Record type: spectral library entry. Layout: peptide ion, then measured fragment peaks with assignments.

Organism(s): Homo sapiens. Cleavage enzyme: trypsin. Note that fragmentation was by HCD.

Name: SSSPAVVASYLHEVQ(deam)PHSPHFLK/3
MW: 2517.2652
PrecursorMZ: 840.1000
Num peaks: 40
110.072 17 immonium H
129.103 35 y1-H2O
141.103 26 int PA-CO
157.061 25 b2-H2O
169.098 56 int PA
185.093 17 int SP
227.177 19
235.120 18 int PH
238.120 33 int SPA-H2O
244.094 30 b3-H2O
256.130 35 int SPA
268.167 52 int PAV
355.199 24 int SPAV
367.235 21 int PAVV
457.063 49
460.131 26
488.128 33
641.382 49 y5
728.414 20 y6
728.871 32 y12 2+
753.068 59 y20 3+
800.396 23
826.825 29
866.952 19 y14 2+
910.457 39 y15 2+
910.970 29
937.489 38
945.982 80 y16 2+
962.523 83 y8
995.520 100 y17 2+
1045.053 72 y18 2+
1080.574 43 y19 2+
1091.577 23 y9
1129.097 61 y20 2+
1165.535 36
1172.622 17 y21 2+
1190.644 25 y10
1319.677 34 y11
1361.501 18
1456.745 32 y12
Est. probability: 0.99

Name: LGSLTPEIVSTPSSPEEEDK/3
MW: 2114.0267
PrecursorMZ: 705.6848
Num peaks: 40
171.114 5 b2
185.093 5 int PS
199.109 7 int TP
227.104 33 int PE
240.135 7 b3-H2O
258.146 14 b3
262.140 4 y2
328.152 4 int TPE
330.767 4
340.188 28 int PEI
341.184 18
373.665 8 y6 2+
411.263 4
436.256 5
439.257 15 int PEIV
441.237 7 int LTPE
454.268 20 b5-H2O
456.266 5
472.277 16 b5
508.282 6
509.223 61 y9 2+
520.227 6 y4
540.307 6
550.748 5
551.244 7
627.287 5
680.363 9 b7-H2O
698.377 21 b7
733.051 4
746.322 51 y6
793.447 8 b8-H2O
804.375 5
811.457 23 b8
833.357 19 y7
920.381 29 y8
1017.439 100 y9
1119.496 6
1152.475 8
1153.463 15
1205.520 19 y11
Est. probability: 0.99